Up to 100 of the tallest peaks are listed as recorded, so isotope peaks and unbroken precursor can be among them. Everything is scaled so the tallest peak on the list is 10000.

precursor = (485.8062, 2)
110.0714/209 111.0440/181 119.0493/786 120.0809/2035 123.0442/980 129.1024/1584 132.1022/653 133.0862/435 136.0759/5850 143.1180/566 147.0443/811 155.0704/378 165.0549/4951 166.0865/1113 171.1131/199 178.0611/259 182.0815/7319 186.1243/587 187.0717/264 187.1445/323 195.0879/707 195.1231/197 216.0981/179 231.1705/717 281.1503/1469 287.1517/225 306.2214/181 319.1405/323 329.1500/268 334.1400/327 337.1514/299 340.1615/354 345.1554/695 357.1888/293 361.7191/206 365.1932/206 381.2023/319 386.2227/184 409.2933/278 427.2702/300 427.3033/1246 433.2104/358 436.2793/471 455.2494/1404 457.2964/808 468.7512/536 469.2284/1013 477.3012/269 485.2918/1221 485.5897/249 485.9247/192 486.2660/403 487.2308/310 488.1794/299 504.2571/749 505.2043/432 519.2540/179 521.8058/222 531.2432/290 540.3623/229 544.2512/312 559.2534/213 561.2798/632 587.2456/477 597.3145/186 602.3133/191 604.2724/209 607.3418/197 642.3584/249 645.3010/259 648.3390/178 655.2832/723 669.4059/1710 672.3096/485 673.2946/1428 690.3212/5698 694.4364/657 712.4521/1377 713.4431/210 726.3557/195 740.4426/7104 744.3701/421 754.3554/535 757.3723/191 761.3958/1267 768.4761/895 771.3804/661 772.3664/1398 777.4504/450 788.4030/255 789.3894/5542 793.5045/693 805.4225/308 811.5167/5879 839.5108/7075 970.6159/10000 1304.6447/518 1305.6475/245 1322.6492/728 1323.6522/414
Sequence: AKRAIEAVL
Probability: 0.99
Mods: none
Molecular formula: C43H79N13O12
Calculated monoisotopic mass: 969.5971 Da
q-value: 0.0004
Species: Homo sapiens
Peak labels: {"132.1022": "y1", "231.1705": "y2", "361.7191": "b7-H2O++", "540.3623": "b5", "669.4059": "b6", "712.4521": "a7", "740.4426": "b7", "811.5167": "a8", "839.5108": "b8"}

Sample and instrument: Taxonomy: Homo sapiens. There was no protease digestion in this experiment. The instrument in this experiment was Orbitrap Ascend.